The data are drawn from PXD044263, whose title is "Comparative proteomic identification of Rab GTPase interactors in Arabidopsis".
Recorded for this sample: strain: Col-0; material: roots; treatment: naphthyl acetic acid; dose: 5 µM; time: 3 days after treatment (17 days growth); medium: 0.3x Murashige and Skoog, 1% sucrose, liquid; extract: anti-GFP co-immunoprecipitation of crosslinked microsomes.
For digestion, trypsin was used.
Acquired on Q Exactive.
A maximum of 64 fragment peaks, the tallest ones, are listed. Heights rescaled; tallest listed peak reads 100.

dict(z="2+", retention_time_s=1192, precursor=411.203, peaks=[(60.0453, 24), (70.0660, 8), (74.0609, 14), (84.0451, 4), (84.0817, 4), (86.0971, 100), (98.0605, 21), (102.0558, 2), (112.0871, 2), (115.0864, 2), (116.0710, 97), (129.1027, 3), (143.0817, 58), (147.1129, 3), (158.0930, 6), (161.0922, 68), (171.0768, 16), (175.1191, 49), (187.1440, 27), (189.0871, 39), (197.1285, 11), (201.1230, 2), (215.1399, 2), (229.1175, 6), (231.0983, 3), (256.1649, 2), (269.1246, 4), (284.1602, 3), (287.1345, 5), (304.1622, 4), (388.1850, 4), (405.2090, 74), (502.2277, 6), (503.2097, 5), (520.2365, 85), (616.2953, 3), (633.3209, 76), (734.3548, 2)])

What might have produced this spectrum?
STLDTER
Reliability: almost certain

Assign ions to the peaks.
ion	m/z
a1	60.05
imm. T	74.06
imm. E-18	84.05
imm. L/I	86.10
imm. E	102.06
imm. R-17	112.09
y1-17	158.09
a2	161.09
b2-18	171.08
y1	175.12
int. TL-28	187.14
b2	189.09
int. TL-18	197.13
int. LD-28	201.12
int. TL	215.14
int. LD	229.12
int. TE	231.10
b3-18	284.16
y2-17	287.13
y2	304.16
y3-17	388.19
y3	405.21
y4-18	502.23
y4-17	503.21
y4	520.24
y5-17	616.30
y5	633.32

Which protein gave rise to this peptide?
CASP-like protein 1D1 (At4g15610, Q9FE29), residues 7 to 13; it is shared, with other genes numbering 1.

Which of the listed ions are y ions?
y1, y2, y3, y4 and y5.